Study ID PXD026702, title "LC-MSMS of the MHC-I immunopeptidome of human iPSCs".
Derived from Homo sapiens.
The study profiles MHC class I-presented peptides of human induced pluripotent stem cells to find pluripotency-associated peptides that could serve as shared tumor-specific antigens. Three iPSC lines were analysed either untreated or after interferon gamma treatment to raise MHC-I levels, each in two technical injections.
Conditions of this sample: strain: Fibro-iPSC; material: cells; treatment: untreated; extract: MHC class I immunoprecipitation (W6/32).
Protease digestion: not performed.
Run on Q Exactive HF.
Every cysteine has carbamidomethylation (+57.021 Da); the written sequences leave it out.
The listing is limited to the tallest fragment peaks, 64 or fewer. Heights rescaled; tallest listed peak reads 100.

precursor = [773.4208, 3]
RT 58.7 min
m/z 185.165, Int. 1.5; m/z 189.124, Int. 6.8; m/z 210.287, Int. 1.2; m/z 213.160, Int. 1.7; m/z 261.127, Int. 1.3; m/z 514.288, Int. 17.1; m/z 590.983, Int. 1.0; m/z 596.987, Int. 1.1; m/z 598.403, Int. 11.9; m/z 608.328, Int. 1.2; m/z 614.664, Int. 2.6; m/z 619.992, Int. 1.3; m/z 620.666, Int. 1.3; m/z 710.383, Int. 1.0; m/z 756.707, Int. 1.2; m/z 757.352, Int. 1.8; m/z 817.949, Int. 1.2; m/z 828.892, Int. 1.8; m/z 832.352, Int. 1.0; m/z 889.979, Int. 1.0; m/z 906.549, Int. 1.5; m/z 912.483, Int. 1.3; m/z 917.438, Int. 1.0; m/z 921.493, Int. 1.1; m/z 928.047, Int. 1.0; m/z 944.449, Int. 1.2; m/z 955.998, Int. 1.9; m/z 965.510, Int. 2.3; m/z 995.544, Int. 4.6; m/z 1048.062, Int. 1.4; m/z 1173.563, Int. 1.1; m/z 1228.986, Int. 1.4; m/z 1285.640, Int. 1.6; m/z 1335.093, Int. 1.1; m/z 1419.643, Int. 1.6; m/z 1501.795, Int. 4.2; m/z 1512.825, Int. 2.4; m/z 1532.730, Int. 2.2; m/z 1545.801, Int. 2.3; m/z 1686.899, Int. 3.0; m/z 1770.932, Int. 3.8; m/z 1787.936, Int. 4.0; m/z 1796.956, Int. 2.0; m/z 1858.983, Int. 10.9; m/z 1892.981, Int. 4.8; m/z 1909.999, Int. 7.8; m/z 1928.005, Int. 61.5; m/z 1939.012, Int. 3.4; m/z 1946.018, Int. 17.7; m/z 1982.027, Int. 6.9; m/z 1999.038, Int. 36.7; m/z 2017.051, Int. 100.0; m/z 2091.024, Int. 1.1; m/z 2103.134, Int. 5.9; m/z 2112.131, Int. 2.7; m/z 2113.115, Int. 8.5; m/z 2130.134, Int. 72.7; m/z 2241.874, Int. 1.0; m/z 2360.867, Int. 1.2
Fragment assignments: internal VL-CO 185.165, y2+ 189.124, internal VL 213.160, b5+ 598.403, b8+ 906.549, b12+ 1512.825, b14+ 1686.899, b15-NH3+ 1770.932, b15+ 1787.936, b16+ 1858.983, b17-H2O+ 1928.005, b17+ 1946.018, b18-H2O+ 1999.038, b18+ 2017.051, b19-H2O+ 2112.131, b19-NH3+ 2113.115, b19+ 2130.134
Suggested sequence: TKRVLPPNWKYESSTASALVA (confidence 90%)
Elemental formula: C105H168N28O31
Calculated monoisotopic mass: 2317.2430 Da
Precursor error: -1.1 ppm
Intensity explained: 77%
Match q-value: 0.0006
Protein: Small ribosomal subunit protein uS15 (RPS13, P62277)